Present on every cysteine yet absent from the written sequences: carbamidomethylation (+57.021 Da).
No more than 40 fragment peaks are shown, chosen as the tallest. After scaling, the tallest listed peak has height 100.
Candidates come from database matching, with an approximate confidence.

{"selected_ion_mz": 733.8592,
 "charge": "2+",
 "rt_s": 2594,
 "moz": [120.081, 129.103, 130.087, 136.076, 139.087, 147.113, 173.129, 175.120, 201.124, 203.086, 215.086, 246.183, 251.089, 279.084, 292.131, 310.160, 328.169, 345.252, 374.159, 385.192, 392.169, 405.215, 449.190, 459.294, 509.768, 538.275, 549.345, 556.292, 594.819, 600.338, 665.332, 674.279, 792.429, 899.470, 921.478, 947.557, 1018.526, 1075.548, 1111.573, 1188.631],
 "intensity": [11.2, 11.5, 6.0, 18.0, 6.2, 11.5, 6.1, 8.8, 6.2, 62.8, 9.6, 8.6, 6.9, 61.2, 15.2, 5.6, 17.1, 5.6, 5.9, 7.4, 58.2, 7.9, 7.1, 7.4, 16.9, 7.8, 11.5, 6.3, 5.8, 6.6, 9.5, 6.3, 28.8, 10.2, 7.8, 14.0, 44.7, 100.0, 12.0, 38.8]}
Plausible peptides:
1) M[+15.9949]MLGPEGGEGFVVK (low, 55%)
2) MM[+15.9949]LGPEGGEGFVVK (low, 45%)
From protein: Heterogeneous nuclear ribonucleoprotein F (HNRNPF, P52597); Residues: 1-14; Neutral mass: 1465.704 Da
Marked peaks (top candidate): 120.081 F immonium | 129.103 y1-H2O | 130.087 y1-NH3 | 147.113 y1 | 215.086 b2-CH4SO | 246.183 y2 | 251.089 a2 | 279.084 b2 | 328.169 b3-CH4SO | 345.252 y3 | 374.159 b3-H2O | 385.192 b4-CH4SO | 392.169 b3 | 449.190 b4 | 509.768 y10++ | 538.275 y11++ | 549.345 y5 | 594.819 y12++ | 792.429 y8 | 921.478 y9 | 1018.526 y10 | 1075.548 y11 | 1188.631 y12

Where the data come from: organism=Homo sapiens. Proteolytic enzyme: trypsin. Method used for fragmentation: HCD.